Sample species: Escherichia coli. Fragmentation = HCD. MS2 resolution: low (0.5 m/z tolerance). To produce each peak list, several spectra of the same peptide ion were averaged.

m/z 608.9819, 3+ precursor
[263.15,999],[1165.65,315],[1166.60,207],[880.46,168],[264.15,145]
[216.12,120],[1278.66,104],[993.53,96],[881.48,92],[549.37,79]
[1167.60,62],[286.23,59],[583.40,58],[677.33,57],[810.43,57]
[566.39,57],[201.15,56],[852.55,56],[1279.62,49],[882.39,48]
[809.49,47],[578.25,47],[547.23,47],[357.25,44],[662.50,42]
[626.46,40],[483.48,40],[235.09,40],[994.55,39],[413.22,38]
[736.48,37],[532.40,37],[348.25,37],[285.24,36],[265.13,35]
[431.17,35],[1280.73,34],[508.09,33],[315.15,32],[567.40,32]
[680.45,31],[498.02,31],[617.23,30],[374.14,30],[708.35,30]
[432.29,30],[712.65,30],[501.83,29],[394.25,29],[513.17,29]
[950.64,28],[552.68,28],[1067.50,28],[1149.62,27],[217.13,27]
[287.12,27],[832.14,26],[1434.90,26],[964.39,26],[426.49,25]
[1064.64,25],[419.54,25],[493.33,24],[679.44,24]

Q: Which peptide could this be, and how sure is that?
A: TNVPHIFAIGDIVGQPM(+15.99), firm

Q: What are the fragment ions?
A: {"b2": 216.12, "y2": 263.15, "b3": 315.15, "y3-NH3": 374.14, "b4-H2O": 394.25, "y4-NH3": 431.17, "y5": 547.23, "b5": 549.37, "b11(2+)": 583.40, "b6": 662.50, "b13-H2O(2+)": 680.45, "b7": 809.49, "b8": 880.46, "b8+i": 881.48, "b9": 993.53, "b9+i": 994.55, "b11": 1165.65, "b11+i": 1166.60, "b12": 1278.66, "b12+i": 1279.62, "b14": 1434.90}

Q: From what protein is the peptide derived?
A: Dihydrolipoyl dehydrogenase (lpdA, P0A9P0), residues 303 to 319.